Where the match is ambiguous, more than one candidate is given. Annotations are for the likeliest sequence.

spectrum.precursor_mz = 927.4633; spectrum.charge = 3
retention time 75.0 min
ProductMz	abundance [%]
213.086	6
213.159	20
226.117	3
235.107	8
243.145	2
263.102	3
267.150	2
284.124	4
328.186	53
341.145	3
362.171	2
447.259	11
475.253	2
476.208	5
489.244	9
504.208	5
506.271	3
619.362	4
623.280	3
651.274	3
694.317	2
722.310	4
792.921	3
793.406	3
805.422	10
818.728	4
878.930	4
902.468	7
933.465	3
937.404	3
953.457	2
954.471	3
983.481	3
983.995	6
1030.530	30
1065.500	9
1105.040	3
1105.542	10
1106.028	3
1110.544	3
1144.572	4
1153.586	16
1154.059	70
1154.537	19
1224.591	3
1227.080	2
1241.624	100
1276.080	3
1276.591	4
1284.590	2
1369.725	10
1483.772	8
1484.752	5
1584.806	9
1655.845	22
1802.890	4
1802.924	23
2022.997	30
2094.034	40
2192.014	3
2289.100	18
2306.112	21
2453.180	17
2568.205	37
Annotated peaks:
mz,ion
506.27,y3+ +W(+31.99)LR
619.36,y4+ +I
805.42,y6+ +GE
933.47,y7+ +Q
1030.53,y8+ +P
1144.57,y9+ +N
1241.62,y10+ +P
1369.73,y11+ +K
1483.77,y12+ +N
1584.81,y13+ +T
1655.85,y14+ +A
1802.92,y15+ +F
983.48,y16++ +Y
2023.00,y17+ +G
2094.03,y18+ +A
1105.04,y19++ +D
2306.11,y20+ +P
2453.18,y21+ +F
1227.08,y21++
2568.21,y22+ +D
1284.59,y22++
213.16,b2+ +LV
328.19,b3+ +D
475.25,b4+ +F
489.24,y3-NH3+
1224.59,y10-NH3+
2192.01,y19-NH3+
2289.10,y20-NH3+
1276.08,y22-NH3++
447.26,a4+
213.09,internal PD
226.12,internal PQ
235.11,internal DF-CO
243.15,internal NK
263.10,internal DF
284.12,internal PDA
341.15,internal PDAG
362.17,internal VDF
504.21,internal PDAGY
623.28,internal PNPQGE
651.27,internal PDAGYF
1276.59,y22-NH3++ iso1
Ranking:
* LVDFPDAGYFATNKPNPQGEIW(+31.99)LR, probability 0.85
Chemical formula: C128H186N32O38
Mass error: +2.7 ppm
Explained intensity: 75%
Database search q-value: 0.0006
Observed mass: 2779.368 Da
Order not fixed by the main ion series: L1-V2, G19-E20, W22-R24

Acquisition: The analysed material came from Sordaria macrospora. Sample details: strain: R19027 (wild type); genotype: wild type; genome: PRJNA391581; material: mycelium; time: 7 days; medium: BMM liquid medium; method: trypsin digestion, pH 8. The digesting enzyme was trypsin.